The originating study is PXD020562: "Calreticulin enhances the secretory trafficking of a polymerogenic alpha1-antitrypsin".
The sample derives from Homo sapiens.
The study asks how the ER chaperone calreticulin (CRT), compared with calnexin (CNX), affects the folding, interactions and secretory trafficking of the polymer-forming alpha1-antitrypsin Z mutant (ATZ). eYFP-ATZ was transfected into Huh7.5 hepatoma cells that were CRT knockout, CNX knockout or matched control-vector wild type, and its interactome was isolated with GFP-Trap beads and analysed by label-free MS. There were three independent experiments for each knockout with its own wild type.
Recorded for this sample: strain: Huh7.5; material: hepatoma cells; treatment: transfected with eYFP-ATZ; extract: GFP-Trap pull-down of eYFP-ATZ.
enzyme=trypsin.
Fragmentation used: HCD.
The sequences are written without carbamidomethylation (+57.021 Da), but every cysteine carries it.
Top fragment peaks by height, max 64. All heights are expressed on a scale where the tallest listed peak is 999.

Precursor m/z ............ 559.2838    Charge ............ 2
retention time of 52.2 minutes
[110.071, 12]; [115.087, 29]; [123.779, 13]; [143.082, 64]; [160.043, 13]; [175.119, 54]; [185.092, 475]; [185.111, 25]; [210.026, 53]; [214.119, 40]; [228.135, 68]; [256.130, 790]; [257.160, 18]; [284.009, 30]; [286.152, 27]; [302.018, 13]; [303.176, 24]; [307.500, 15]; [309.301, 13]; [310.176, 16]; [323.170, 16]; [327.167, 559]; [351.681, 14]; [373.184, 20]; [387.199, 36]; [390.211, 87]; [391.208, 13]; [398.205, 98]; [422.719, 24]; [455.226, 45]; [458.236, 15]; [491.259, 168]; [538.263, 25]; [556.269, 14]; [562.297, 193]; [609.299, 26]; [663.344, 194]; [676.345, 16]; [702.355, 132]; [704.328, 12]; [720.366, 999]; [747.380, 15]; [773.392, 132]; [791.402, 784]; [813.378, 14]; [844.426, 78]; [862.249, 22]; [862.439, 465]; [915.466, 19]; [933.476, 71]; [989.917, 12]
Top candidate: [Acetyl]-AAAAAGTATSQR
Conf.: almost certain
Could also be: none found
Mods: acetylation on the N-terminus; Elemental formula: C44H76N16O18; Monoisotopic mass: 1116.5523 Da; Mass error: +0.6 ppm; Matched intensity: 95%; Cleavages seen: 10 of 11; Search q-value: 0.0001; Species: Homo sapiens; Order not fixed by the main ion series: A1-A2
What each peak is: 720.366 -> y7, 256.130 -> b3, 791.402 -> y8, 327.167 -> b4, 185.092 -> b2, 862.439 -> y9, 663.344 -> y6, 562.297 -> y5, 491.259 -> y4, 702.355 -> y7-H2O, 773.392 -> y8-H2O, 398.205 -> b5, 390.211 -> y3, 844.426 -> y9-H2O, 933.476 -> y10, 228.135 -> a3, 143.082 -> internal AA, 175.119 -> y1, 455.226 -> b6, 214.119 -> internal AAA, 387.199 -> y8-H2O++, 115.087 -> internal AA-CO, 286.152 -> y2-NH3, 609.299 -> b8-H2O, 538.263 -> b7-H2O, 303.176 -> y2, 422.719 -> y9-H2O++, 373.184 -> y3-NH3, 915.466 -> y10-H2O, 323.170 -> y6-H2O++, 458.236 -> y10-H2O++, 556.269 -> b7, 351.681 -> y7-H2O++